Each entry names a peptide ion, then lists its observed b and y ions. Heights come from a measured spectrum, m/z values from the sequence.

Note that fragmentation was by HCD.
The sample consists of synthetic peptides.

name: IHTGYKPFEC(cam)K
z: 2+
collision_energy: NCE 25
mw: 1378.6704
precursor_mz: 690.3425
ions:
- [147.113, 6, "y1"]
- [251.150, 100, "b2"]
- [307.143, 29, "y2"]
- [352.198, 23, "b3"]
- [409.219, 3, "b4"]
- [436.186, 4, "y3"]
- [565.271, 17, "y9^2"]
- [572.283, 9, "b5"]
- [583.254, 1, "y4"]
- [617.290, 12, "b10^2"]
- [633.800, 68, "y10^2"]
- [680.307, 38, "y5"]
- [700.378, 11, "b6"]
- [808.402, 9, "y6"]
- [944.499, 3, "b8"]
- [971.466, 4, "y7"]
- [1028.487, 30, "y8"]
- [1073.542, 17, "b9"]
- [1129.535, 97, "y9"]
- [1233.572, 5, "b10"]
- [1266.594, 2, "y10"]

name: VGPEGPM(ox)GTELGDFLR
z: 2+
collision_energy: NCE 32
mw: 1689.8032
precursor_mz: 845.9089
ions:
- [157.097, 3, "b2"]
- [175.119, 19, "y1"]
- [254.150, 10, "b3"]
- [288.203, 7, "y2"]
- [383.193, 14, "b4"]
- [435.271, 44, "y3"]
- [440.214, 8, "b5"]
- [537.267, 1, "b6"]
- [550.298, 6, "y4"]
- [577.779, 2, "y10^2"]
- [607.320, 39, "y5"]
- [626.306, 49, "y11^2"]
- [654.816, 32, "y12^2"]
- [684.302, 4, "b7"]
- [719.338, 3, "y13^2"]
- [720.404, 28, "y6"]
- [741.324, 2, "b8"]
- [767.864, 100, "y14^2"]
- [796.375, 39, "y15^2"]
- [842.371, 1, "b9"]
- [849.446, 25, "y7"]
- [950.494, 18, "y8"]
- [971.414, 1, "b10"]
- [1007.516, 57, "y9"]
- [1154.551, 7, "y10"]
- [1251.604, 28, "y11"]
- [1256.546, 1, "b13"]
- [1308.625, 40, "y12"]
- [1437.668, 8, "y13"]
- [1516.699, 1, "b15"]
- [1534.721, 1, "y14"]
- [1591.742, 1, "y15"]

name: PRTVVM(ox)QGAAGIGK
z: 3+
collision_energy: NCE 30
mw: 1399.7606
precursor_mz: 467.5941
ions:
- [147.113, 42, "y1"]
- [204.134, 53, "y2"]
- [277.176, 11, "b5^2"]
- [317.218, 7, "y3"]
- [350.694, 46, "b6^2"]
- [351.201, 20, "y8^2"]
- [374.240, 26, "y4"]
- [424.718, 24, "y9^2"]
- [443.234, 33, "b8^2"]
- [445.277, 36, "y5"]
- [454.277, 51, "b4"]
- [516.314, 43, "y6"]
- [542.782, 12, "b11^2"]
- [553.346, 100, "b5"]
- [573.336, 78, "y7"]
- [700.381, 31, "b6"]
- [701.394, 33, "y8"]

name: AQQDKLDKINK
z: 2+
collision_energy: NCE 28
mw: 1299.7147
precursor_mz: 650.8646
ions:
- [147.113, 59, "y1"]
- [261.156, 59, "y2"]
- [374.240, 20, "y3"]
- [927.489, 100, "b8"]
- [1040.573, 98, "b9"]
- [1154.616, 40, "b10"]